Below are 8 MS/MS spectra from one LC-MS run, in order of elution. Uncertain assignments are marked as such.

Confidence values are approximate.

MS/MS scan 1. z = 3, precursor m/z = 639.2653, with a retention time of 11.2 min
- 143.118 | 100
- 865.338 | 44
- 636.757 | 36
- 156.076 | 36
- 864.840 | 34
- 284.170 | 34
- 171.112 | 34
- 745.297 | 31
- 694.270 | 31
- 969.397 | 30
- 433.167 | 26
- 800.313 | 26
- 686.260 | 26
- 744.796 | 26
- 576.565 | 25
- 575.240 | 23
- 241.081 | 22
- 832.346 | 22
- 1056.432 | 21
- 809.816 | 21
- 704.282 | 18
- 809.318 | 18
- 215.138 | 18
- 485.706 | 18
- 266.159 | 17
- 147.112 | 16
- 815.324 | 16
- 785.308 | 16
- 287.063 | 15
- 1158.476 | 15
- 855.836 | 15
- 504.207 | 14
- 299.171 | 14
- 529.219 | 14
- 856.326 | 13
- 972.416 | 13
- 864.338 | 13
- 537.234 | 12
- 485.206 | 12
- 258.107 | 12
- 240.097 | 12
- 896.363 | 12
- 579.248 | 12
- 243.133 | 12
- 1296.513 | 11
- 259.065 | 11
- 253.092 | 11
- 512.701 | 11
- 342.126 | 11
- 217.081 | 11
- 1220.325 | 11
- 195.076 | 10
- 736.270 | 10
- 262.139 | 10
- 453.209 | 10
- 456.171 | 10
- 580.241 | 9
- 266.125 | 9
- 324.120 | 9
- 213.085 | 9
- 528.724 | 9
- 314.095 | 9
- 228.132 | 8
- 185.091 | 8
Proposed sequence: AVQETDDTSHQEAAC[+45.9877]HK
Assignment confidence: very likely
Lower-ranked matches: none
Assigned peaks: a2 (143.118), y1 (147.112), b2 (171.112), int. TD (217.081), int. VQ (228.132), int. QE-H2O (240.097), int. QE (258.107), int. C[+45.9877]H-CO (259.065), int. HQ (266.125), y2-H2O (266.159), y2 (284.170), int. C[+45.9877]H (287.063), b3 (299.171), y3 (433.167), y8²⁺ (485.206), y4 (504.207), y9²⁺ (528.724), y5 (575.240), y10²⁺ (579.248), y11²⁺ (636.757), y12²⁺ (694.270), y6 (704.282), y13-NH3²⁺ (736.270), y13²⁺ (744.796), y13²⁺+i (745.297), y14-H2O²⁺ (800.313), y14²⁺ (809.318), y14²⁺+i (809.816), y7-NH3 (815.324), y7 (832.346), y15-H2O²⁺ (864.338), y15-NH3²⁺ (864.840), y15-NH3²⁺+i (865.338), y8 (969.397), y9 (1056.432)

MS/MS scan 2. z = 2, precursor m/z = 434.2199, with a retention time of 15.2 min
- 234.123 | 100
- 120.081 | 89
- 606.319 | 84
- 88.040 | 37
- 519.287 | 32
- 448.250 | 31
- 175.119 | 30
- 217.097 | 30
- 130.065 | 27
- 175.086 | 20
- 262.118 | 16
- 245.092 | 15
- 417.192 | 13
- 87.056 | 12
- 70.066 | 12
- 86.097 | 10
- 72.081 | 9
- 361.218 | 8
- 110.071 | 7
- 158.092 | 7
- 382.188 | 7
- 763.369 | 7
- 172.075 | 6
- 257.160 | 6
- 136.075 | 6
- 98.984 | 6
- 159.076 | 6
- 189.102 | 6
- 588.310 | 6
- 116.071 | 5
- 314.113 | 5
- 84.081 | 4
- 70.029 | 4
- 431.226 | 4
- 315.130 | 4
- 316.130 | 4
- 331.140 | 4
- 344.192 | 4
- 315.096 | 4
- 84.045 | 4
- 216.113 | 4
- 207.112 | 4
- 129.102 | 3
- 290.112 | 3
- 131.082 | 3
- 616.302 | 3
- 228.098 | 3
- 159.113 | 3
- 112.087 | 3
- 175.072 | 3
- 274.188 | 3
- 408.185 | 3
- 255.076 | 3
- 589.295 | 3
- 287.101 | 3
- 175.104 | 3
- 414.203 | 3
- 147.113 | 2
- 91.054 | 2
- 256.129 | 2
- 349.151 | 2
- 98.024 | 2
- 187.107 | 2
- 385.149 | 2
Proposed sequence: NFSASSVR
Assignment confidence: near certain
Lower-ranked matches: none
Formula: C36H58N12O13
Theoretical neutral mass: 866.4246 Da
Backbone bonds with an ion: 6 of 7
Assigned peaks: immonium V (72.081), a1 (87.056), immonium R-NH3 (112.087), immonium F (120.081), int. SA-CO (131.082), y1-NH3 (158.092), int. SA (159.076), int. SV-CO (159.113), int. SS (175.072), y1 (175.119), int. SV (187.107), y4-NH3²⁺ (216.113), a2 (234.123), b2-NH3 (245.092), y2-NH3 (257.160), b2 (262.118), y2 (274.188), b3-H2O (331.140), y3-NH3 (344.192), b3 (349.151), y3 (361.218), y4-NH3 (431.226), y4 (448.250), y5 (519.287), y6-H2O (588.310), y6-NH3 (589.295), y6 (606.319)

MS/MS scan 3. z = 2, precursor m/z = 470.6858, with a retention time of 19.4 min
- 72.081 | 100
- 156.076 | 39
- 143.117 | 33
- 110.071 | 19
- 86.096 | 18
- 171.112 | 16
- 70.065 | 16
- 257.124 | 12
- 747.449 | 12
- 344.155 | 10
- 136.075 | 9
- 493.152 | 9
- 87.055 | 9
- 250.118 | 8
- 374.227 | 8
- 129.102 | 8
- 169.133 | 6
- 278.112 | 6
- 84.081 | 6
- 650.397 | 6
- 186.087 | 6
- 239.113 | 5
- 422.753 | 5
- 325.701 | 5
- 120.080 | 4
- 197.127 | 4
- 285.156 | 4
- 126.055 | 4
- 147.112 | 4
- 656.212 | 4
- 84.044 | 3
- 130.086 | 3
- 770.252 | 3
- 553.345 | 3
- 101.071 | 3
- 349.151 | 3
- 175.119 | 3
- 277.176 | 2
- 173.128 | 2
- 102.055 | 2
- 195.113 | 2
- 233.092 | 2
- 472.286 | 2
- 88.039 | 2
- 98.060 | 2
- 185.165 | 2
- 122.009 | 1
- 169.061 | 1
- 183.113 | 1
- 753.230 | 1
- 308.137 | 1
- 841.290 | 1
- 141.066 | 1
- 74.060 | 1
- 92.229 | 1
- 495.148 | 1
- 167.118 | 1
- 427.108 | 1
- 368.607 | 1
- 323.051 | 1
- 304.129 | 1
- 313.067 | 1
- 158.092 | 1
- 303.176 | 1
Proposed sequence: VANYC[+45.9877]STH
Assignment confidence: very likely
Lower-ranked matches: none
Assigned peaks: immonium V (72.081), immonium T (74.060), immonium N (87.055), immonium H (110.071), immonium Y (136.075), a2 (143.117), y1 (156.076), int. AN-CO (158.092), b2 (171.112), int. AN (186.087), y2-H2O (239.113), int. NY-CO (250.118), y2 (257.124), int. NY (278.112), b3 (285.156), int. YC[+45.9877] (313.067), y3 (344.155), int. ANY (349.151), int. NYC[+45.9877] (427.108), y4 (493.152), y5 (656.212), y6-NH3 (753.230), y6 (770.252), y7 (841.290)

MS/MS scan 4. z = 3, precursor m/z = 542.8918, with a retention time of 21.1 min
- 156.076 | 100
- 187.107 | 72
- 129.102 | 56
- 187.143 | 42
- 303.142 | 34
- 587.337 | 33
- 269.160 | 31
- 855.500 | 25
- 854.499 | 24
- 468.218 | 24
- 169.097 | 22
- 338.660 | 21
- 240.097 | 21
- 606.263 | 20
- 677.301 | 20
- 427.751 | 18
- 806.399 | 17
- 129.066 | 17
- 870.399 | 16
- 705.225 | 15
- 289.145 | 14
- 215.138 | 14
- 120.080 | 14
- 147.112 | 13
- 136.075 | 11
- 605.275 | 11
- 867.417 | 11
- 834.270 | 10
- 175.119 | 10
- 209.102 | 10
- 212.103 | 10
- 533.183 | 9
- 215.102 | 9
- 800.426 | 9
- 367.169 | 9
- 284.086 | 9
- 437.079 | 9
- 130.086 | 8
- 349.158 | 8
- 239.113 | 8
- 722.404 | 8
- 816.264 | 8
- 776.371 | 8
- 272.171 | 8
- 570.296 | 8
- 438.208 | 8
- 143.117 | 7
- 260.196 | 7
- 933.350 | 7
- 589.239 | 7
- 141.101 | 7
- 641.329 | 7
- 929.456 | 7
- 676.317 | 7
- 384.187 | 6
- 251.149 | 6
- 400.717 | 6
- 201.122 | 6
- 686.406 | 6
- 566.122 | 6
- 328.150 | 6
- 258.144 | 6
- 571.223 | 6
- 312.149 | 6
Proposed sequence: QQTQHAVEGDC[+45.9877]DIH
Assignment confidence: very likely
Lower-ranked matches: none
Assigned peaks: y1 (156.076), b2-H2O (239.113), b2-NH3 (240.097), y2-H2O (251.149), y2 (269.160), b5-H2O²⁺ (303.142), b5²⁺ (312.149), b6-H2O²⁺ (338.660), int. TQH-H2O (349.158), int. TQH (367.169), y3 (384.187), int. GDC[+45.9877]D (437.079), int. TQHA (438.208), b4-H2O (468.218), y4 (533.183), y10²⁺ (571.223), b5-H2O (605.275), b5-NH3 (606.263), b6-H2O (676.317), b6-NH3 (677.301), y6 (705.225), b7-NH3 (776.371), y7-H2O (816.264), y7 (834.270), y8 (933.350)

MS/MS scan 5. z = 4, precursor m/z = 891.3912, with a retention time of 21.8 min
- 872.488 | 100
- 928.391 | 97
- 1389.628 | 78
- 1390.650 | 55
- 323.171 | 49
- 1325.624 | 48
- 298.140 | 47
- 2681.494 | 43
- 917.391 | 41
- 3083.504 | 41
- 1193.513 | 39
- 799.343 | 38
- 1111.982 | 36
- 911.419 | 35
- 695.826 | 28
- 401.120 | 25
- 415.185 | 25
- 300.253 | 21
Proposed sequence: VEGEESPAEPAATATSSNSDAGNPVTM(+15.99)QESHTESK at M+1
Assignment confidence: toss-up
Lower-ranked matches: none
Assigned peaks: int. PAE (298.140), b4 (415.185), b8 (799.343), y17²⁺ (917.391), b9 (928.391), y21²⁺ (1111.982), y10 (1193.513), y12 (1389.628)

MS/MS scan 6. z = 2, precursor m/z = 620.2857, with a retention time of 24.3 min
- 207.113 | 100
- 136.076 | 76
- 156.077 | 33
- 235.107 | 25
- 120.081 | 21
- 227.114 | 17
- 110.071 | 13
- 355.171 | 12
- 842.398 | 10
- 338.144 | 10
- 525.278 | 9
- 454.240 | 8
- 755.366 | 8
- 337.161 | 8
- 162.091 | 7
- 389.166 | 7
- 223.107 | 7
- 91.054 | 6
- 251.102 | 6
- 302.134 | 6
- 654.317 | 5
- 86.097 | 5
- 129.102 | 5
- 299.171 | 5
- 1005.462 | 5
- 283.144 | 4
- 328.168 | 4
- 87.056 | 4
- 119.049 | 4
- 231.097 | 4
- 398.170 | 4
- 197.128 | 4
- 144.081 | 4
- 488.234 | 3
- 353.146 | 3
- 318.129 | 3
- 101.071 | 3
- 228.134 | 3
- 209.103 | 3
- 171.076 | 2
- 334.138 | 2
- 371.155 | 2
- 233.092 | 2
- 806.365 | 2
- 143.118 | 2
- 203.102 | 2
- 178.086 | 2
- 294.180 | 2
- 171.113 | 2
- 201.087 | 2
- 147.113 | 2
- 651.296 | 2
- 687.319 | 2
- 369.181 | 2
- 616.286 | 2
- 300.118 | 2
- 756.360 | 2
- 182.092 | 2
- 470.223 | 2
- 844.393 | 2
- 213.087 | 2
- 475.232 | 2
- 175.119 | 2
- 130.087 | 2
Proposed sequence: SFYSTEAVQAH
Assignment confidence: near certain
Lower-ranked matches: none
Formula: C55H78N14O19
Theoretical neutral mass: 1238.5568 Da
Backbone bonds with an ion: 9 of 10
Assigned peaks: immonium Q (101.071), immonium H (110.071), immonium F (120.081), immonium Y (136.076), int. AV-CO (143.118), y1 (156.077), int. AV (171.113), int. EA (201.087), int. TE-CO (203.102), a2 (207.113), y2-H2O (209.103), int. TE-H2O (213.087), int. YS-CO (223.107), y2 (227.114), int. VQ (228.134), int. TE (231.097), int. YS-H2O (233.092), b2 (235.107), int. YS (251.102), int. AVQ (299.171), int. STE-H2O (300.118), int. TEA (302.134), int. STE (318.129), y3-H2O (337.161), y3-NH3 (338.144), y3 (355.171), y7-H2O²⁺ (369.181), int. STEA (389.166), b3 (398.170), y4 (454.240), y5 (525.278), y6 (654.317), y7 (755.366), y8 (842.398), y9 (1005.462)

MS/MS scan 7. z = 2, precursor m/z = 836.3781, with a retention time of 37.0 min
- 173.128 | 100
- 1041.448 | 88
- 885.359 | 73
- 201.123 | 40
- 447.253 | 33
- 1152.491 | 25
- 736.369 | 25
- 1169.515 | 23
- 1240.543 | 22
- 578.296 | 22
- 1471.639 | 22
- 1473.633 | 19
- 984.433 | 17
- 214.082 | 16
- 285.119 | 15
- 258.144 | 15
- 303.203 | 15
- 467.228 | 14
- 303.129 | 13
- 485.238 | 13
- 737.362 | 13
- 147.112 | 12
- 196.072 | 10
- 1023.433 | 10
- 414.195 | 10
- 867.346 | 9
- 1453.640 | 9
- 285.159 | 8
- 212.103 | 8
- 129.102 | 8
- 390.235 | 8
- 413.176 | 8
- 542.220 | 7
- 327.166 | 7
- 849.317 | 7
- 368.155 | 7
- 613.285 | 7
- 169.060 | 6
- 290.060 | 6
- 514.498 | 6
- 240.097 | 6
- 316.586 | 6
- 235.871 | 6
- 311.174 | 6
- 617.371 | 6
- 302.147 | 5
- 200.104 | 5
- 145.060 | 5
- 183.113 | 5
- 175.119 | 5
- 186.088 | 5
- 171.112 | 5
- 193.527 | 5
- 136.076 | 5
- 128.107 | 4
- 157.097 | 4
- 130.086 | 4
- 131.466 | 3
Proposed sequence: TVGSSAQGVC[+45.9877]GTMGSGVK
Assignment confidence: very likely
Lower-ranked matches: none
Assigned peaks: y1-H2O (129.102), y1-NH3 (130.086), int. GS (145.060), y1 (147.112), int. VG (157.097), a2 (173.128), b2-H2O (183.113), int. QG (186.088), int. AQ (200.104), b2 (201.123), b3 (258.144), int. GSSA (303.129), y3 (303.203), b4-H2O (327.166), y4 (390.235), b5-H2O (414.195), y5 (447.253), b6-H2O (485.238), y6 (578.296), b7-H2O (613.285), y8 (736.369), y9-H2O (867.346), y9 (885.359), y10 (984.433), y11-H2O (1023.433), y11 (1041.448), y12-NH3 (1152.491), y12 (1169.515), y13 (1240.543), y16-H2O (1453.640), y16 (1471.639)

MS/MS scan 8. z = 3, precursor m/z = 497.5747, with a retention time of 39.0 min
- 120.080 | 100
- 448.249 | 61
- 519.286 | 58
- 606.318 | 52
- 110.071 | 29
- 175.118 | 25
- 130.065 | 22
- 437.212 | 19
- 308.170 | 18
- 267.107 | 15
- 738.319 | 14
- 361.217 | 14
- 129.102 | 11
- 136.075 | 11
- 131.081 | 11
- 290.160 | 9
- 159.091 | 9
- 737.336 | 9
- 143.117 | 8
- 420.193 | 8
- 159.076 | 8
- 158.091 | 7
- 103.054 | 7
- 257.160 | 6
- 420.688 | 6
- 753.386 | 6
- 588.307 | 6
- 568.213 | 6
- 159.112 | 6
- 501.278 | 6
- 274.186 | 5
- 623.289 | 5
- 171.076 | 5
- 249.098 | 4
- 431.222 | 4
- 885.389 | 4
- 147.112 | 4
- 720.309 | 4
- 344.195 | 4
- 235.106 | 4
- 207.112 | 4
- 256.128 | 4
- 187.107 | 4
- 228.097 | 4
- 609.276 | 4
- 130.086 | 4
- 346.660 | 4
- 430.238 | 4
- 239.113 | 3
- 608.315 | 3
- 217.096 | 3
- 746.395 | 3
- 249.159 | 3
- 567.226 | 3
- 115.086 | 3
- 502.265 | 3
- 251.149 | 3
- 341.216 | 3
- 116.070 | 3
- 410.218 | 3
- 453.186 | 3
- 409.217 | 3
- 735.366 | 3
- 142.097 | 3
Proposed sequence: GIHEWN(+0.98)FSASSVR
Assignment confidence: very likely
Lower-ranked matches: none
Formula: C66H95N19O21
Theoretical neutral mass: 1489.6950 Da
Backbone bonds with an ion: 10 of 12
Assigned peaks: immonium H (110.071), immonium F (120.080), int. SA-CO (131.081), a2 (143.117), y1-NH3 (158.091), int. SA (159.076), immonium W (159.091), int. SV-CO (159.112), y1 (175.118), int. SV (187.107), int. FS-CO (207.112), int. FS-H2O (217.096), int. FS (235.106), int. HE-CO (239.113), int. HE-H2O (249.098), int. IH (251.149), y2-NH3 (257.160), int. HE (267.107), y2 (274.186), b3-H2O (290.160), b3 (308.170), y3-NH3 (344.195), y3 (361.217), a4 (409.217), y4-H2O (430.238), y4-NH3 (431.222), b4 (437.212), y4 (448.249), int. HEW (453.186), y5-H2O (501.278), y5-NH3 (502.265), y5 (519.286), int. HEWN(+0.98) (568.213), y6-H2O (588.307), y6 (606.318), b5 (623.289), b6-H2O (720.309), b6 (738.319), y7 (753.386), b7 (885.389)

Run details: Species of origin: Canis lupus familiaris. MDCK cells with Tet-induced Scrib shRNA, biotin-switch assay, S-nitrosylated cysteines labelled with iodoTMT, anti-FLAG immunoprecipitation of ASK1, tryptic digestion, LC-MS/MS on Q Exactive. Sample conditions: strain: MDCK; material: cells; genotype: FLAG-tagged ASK1 stable expression with tetracycline-inducible Scrib shRNA; extract: biotin switch, anti-FLAG immunoprecipitation of ASK1, trypsin digest. The protease used was trypsin. MS/MS acquired on Q Exactive.